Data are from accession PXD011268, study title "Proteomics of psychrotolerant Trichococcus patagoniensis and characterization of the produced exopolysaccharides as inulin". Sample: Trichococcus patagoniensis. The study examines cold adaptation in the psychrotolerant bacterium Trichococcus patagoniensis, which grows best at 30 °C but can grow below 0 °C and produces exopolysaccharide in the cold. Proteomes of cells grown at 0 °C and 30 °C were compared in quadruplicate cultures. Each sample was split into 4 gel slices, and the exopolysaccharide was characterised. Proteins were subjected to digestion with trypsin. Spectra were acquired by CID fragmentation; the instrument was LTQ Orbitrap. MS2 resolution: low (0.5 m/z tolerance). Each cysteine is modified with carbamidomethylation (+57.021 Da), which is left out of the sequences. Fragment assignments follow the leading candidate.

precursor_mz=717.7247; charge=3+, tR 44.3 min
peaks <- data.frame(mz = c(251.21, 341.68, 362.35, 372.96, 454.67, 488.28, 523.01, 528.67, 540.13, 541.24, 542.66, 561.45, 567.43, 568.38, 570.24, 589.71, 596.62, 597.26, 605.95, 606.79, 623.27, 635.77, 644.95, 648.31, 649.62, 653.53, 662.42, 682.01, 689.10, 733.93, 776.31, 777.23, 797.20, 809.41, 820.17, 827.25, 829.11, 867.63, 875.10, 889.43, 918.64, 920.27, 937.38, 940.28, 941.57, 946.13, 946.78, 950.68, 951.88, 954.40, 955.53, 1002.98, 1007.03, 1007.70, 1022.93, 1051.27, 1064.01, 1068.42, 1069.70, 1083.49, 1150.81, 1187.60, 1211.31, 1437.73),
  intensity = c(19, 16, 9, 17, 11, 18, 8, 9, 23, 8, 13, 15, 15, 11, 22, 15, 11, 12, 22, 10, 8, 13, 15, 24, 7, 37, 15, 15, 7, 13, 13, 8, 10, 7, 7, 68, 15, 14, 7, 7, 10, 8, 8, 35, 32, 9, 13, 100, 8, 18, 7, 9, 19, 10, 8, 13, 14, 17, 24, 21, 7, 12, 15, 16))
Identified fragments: 372.96 [y3] | 488.28 [y4] | 827.25 [y7] | 940.28 [y8] | 1068.42 [y9] | 950.68 [y16++] | 1007.03 [y17++] | 623.27 [b5] | 954.40 [b8] | 605.95 [b10++] | 662.42 [b11++] | 889.43 [b15++] | 946.13 [b16++] | 1002.98 [b17++] | 809.41 [y7-H2O] | 589.71 [y10-H2O++] | 941.57 [y16-H2O++] | 596.62 [b10-H2O++] | 653.53 [b11-H2O++ or b11-NH3++] | 955.53 [b8 iso1]
Hits:
1. HLEDKSIMQQIIPEDLLK picked at isotope +1	70%
2. HLEDKSIMQ(deam)QIIPEDLLK	15%
A deamidated peptide is hard to tell from a heavier isotope of the unmodified one.
Protein's organism: Trichococcus patagoniensis; Precursor neutral mass: 2150.152 Da (M+1 peak)